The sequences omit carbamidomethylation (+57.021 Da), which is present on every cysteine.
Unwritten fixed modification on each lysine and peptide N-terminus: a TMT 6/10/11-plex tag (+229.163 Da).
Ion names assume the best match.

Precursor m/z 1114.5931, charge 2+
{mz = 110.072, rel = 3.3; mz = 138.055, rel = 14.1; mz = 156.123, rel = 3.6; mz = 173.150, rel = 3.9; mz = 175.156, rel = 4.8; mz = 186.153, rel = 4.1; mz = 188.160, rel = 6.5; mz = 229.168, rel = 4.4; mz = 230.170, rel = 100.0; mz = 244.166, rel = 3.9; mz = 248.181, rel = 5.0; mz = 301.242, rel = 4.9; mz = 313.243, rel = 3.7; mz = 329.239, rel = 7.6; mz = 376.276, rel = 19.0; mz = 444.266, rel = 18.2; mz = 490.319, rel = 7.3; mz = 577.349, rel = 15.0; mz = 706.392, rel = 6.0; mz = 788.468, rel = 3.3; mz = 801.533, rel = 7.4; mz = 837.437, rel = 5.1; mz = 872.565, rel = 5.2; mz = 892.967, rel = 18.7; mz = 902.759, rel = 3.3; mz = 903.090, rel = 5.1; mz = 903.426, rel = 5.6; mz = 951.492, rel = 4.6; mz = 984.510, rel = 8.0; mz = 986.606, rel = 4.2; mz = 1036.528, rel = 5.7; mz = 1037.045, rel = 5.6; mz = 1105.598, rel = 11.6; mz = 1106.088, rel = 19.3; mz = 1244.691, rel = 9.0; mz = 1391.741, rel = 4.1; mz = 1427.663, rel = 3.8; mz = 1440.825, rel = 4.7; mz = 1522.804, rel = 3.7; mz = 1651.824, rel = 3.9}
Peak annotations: 376.276 y1, 490.319 y2, 577.349 y3, 706.392 y4, 837.437 y5, 984.510 y6, 1427.663 y10, 892.967 y11++, 329.239 b1, 444.266 b2, 801.533 b3, 872.565 b4, 986.606 b5, 1244.691 b7, 1391.741 b8, 1522.804 b9, 1651.824 b10, 301.242 a1, 1105.598 p-H2O++, 1106.088 p-NH3++, 230.170 intact tag
Peptide candidates:
* VDKANEEFMESNK	99%
PTMs: only the fixed ones
Molecular formula: C88[13C]12H161N20[15N]3O31S
Calculated mass: 2227.1763 Da
Precursor error: -2.1 ppm
Explained intensity: 75%
Source protein: ferroxidase (CP, A0AAA9T0U0)
Position in protein: 935-947
Species: Bos taurus
Observed mass: 2227.172 Da

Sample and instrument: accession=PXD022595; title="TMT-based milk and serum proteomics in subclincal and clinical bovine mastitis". Sample species: Bos taurus. Digestion was done with trypsin. Source instrument: Q Exactive.